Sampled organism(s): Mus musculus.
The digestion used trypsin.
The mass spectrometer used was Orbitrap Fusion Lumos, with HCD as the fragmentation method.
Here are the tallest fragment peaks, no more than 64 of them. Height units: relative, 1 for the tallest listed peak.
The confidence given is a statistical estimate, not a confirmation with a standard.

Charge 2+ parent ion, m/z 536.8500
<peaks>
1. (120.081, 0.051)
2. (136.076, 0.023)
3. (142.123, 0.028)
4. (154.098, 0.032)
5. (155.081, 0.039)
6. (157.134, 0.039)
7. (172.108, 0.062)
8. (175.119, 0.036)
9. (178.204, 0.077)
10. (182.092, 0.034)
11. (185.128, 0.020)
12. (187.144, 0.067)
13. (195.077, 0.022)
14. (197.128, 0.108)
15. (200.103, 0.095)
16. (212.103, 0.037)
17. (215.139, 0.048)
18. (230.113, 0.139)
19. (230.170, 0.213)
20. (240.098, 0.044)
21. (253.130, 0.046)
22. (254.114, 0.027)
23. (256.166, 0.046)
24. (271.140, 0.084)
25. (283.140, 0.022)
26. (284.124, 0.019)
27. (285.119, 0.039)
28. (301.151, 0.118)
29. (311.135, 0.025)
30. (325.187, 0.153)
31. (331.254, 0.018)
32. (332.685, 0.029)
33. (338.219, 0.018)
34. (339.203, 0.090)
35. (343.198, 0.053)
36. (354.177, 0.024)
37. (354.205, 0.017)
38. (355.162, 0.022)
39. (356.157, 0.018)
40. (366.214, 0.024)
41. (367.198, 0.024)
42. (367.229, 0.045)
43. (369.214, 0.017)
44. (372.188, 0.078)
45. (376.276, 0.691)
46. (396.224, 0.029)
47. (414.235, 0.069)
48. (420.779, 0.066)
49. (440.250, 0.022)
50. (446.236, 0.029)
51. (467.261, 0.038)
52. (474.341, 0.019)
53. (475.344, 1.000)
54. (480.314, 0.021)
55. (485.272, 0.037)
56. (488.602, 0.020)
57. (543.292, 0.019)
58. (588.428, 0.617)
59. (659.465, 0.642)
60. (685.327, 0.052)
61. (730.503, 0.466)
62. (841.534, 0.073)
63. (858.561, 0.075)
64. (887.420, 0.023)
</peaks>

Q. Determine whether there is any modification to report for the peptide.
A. Yes, the peptide has a TMT 6/10/11-plex tag on K8.

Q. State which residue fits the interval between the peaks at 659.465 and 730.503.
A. With a residue mass of 71.037, alanine (A) matches the gap of 71.038.

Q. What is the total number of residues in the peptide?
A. Length: 8 residues.

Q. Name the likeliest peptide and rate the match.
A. LTQAAIVK(+229.16) (prob. 99%)

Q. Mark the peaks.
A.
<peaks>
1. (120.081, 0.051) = unassigned
2. (136.076, 0.023) = unassigned
3. (142.123, 0.028) = unassigned
4. (154.098, 0.032) = unassigned
5. (155.081, 0.039) = unassigned
6. (157.134, 0.039) = int(AI-CO)
7. (172.108, 0.062) = int(QA-CO)
8. (175.119, 0.036) = unassigned
9. (178.204, 0.077) = unassigned
10. (182.092, 0.034) = unassigned
11. (185.128, 0.020) = int(AI)
12. (187.144, 0.067) = a2
13. (195.077, 0.022) = unassigned
14. (197.128, 0.108) = b2-H2O
15. (200.103, 0.095) = int(QA)
16. (212.103, 0.037) = int(TQ-H2O)
17. (215.139, 0.048) = b2
18. (230.113, 0.139) = int(TQ)
19. (230.170, 0.213) = intact tag
20. (240.098, 0.044) = unassigned
21. (253.130, 0.046) = unassigned
22. (254.114, 0.027) = unassigned
23. (256.166, 0.046) = int(AAI)
24. (271.140, 0.084) = int(QAA)
25. (283.140, 0.022) = int(TQA-H2O)
26. (284.124, 0.019) = unassigned
27. (285.119, 0.039) = unassigned
28. (301.151, 0.118) = int(TQA)
29. (311.135, 0.025) = unassigned
30. (325.187, 0.153) = b3-H2O
31. (331.254, 0.018) = unassigned
32. (332.685, 0.029) = unassigned
33. (338.219, 0.018) = unassigned
34. (339.203, 0.090) = unassigned
35. (343.198, 0.053) = b3
36. (354.177, 0.024) = unassigned
37. (354.205, 0.017) = unassigned
38. (355.162, 0.022) = unassigned
39. (356.157, 0.018) = unassigned
40. (366.214, 0.024) = unassigned
41. (367.198, 0.024) = unassigned
42. (367.229, 0.045) = unassigned
43. (369.214, 0.017) = unassigned
44. (372.188, 0.078) = int(TQAA)
45. (376.276, 0.691) = y1
46. (396.224, 0.029) = b4-H2O
47. (414.235, 0.069) = b4
48. (420.779, 0.066) = unassigned
49. (440.250, 0.022) = unassigned
50. (446.236, 0.029) = unassigned
51. (467.261, 0.038) = b5-H2O
52. (474.341, 0.019) = unassigned
53. (475.344, 1.000) = y2
54. (480.314, 0.021) = unassigned
55. (485.272, 0.037) = b5
56. (488.602, 0.020) = unassigned
57. (543.292, 0.019) = unassigned
58. (588.428, 0.617) = y3
59. (659.465, 0.642) = y4
60. (685.327, 0.052) = unassigned
61. (730.503, 0.466) = y5
62. (841.534, 0.073) = y6-NH3
63. (858.561, 0.075) = y6
64. (887.420, 0.023) = unassigned
</peaks>

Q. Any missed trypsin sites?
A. No.

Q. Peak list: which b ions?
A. b2, b3, b4 and b5.

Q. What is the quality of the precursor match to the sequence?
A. That is an error of 0.0 ppm, since the calculated m/z is 536.8500.